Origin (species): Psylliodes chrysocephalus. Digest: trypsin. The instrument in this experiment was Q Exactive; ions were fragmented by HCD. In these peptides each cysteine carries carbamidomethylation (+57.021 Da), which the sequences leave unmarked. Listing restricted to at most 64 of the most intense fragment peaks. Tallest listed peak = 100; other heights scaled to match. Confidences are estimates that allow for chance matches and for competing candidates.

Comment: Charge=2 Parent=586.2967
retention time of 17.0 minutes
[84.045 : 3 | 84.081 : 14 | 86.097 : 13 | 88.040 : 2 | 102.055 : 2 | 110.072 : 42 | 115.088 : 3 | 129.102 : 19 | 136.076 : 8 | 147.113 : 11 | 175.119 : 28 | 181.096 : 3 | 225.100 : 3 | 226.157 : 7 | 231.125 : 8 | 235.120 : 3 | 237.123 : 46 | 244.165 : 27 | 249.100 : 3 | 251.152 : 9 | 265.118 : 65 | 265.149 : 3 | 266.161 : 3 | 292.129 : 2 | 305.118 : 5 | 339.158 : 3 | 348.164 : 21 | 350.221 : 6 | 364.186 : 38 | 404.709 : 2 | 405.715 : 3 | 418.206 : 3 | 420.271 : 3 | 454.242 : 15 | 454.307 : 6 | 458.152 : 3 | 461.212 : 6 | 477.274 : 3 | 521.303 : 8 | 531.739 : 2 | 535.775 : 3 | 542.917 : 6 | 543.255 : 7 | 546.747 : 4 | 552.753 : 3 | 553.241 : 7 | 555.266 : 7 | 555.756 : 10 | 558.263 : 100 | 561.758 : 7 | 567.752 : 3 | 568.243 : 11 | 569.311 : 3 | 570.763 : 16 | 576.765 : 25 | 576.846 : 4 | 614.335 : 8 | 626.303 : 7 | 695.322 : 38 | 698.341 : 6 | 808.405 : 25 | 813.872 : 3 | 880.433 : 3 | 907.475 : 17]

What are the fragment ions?
175.12: y1; 461.21: y4; 558.26: y5; 695.32: y6; 348.16: y6(2+); 808.41: y7; 404.71: y7(2+); 907.48: y8; 454.24: y8(2+); 535.78: y9(2+); 265.12: b2; 364.19: b3; 477.27: b4; 614.34: b5; 339.16: y6-H2O(2+); 237.12: a2; 235.12: internal HP; 251.15: internal LH; 350.22: internal VLH; 86.10: imm. L/I; 88.04: imm. D; 110.07: imm. H; 136.08: imm. Y

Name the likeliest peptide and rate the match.
#1 TYVLHPGNDR (confidence 0.99)

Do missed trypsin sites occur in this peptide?
No.

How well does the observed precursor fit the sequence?
Since the calculated m/z is 586.2964, the error works out to +0.6 ppm.